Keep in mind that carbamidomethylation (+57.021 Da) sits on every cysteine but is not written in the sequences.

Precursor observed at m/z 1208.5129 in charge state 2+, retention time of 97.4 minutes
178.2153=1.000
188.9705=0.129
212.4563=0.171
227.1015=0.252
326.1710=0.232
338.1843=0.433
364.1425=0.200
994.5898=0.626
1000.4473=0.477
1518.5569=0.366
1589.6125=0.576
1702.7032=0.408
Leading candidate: WMAPEVIACDENPDATYDYR
Confidence in the match: 0.90
Runners-up: none in contention
Elemental formula: C105H150N26O36S2
Calculated monoisotopic mass: 2415.0147 Da
Matched intensity: 56%
Cleavages seen: 5 of 19
Measured neutral mass: 2415.011 Da
Labelled peaks:
178.2153=1.000 (unassigned)
188.9705=0.129 (unassigned)
212.4563=0.171 (unassigned)
227.1015=0.252 (int(PE))
326.1710=0.232 (int(PEV))
338.1843=0.433 (y2)
364.1425=0.200 (unassigned)
994.5898=0.626 (unassigned)
1000.4473=0.477 (y8)
1518.5569=0.366 (y12)
1589.6125=0.576 (y13)
1702.7032=0.408 (y14)

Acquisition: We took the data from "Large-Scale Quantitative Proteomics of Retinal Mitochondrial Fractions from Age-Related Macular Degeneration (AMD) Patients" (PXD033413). Sample: Homo sapiens. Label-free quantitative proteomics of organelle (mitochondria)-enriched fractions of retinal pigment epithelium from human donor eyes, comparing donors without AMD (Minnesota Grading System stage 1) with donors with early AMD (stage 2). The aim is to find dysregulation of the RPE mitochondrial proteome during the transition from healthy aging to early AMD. Sample details: material: retinal pigment epithelium, organelle-enriched fraction; clinical group: early AMD (Minnesota Grading System stage 2). Digestion protease: trypsin. Mass spectrometer used: Orbitrap Fusion Lumos.